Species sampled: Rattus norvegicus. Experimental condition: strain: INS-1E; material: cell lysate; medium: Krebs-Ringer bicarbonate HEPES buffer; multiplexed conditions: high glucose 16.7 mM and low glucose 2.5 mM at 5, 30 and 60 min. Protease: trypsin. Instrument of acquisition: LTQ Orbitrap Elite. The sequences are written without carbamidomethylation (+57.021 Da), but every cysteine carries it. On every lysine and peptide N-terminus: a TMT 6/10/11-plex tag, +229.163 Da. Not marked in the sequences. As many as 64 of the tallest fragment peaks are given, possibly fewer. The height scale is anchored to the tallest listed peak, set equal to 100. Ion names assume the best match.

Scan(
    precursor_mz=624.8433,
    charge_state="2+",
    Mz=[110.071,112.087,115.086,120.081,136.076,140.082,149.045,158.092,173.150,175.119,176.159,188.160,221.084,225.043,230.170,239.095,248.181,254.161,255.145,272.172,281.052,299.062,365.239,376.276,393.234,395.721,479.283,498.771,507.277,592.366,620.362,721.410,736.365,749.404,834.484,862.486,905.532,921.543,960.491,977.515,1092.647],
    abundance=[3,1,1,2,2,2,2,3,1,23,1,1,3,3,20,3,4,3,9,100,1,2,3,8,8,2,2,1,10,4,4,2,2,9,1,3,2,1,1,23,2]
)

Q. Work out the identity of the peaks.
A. 112.087 R-NH3 immonium, 136.076 Y immonium, 158.092 y1-NH3, 175.119 y1, 230.170 whole tag, 254.161 y2-H2O, 255.145 y2-NH3, 272.172 y2, 365.239 a1, 393.234 b1, 479.283 a2, 507.277 b2, 592.366 a3, 620.362 b3, 721.410 a4, 749.404 b4, 862.486 b5, 960.491 b6-NH3, 977.515 b6

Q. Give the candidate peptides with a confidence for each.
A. YNIELDPR (prob. 99%)

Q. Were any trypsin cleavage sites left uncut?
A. No missed cleavages.

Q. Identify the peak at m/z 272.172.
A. Ion y2 is the peak at m/z 272.172: the last 2 residues (PR), charge 1+.

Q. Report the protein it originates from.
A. Casein kinase II subunit alpha (Csnk2a1, P19139), residues 261 to 268 (other genes whose proteins hold it: 1).

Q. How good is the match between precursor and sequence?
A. That is an error of +0.6 ppm, since the calculated m/z is 624.8429.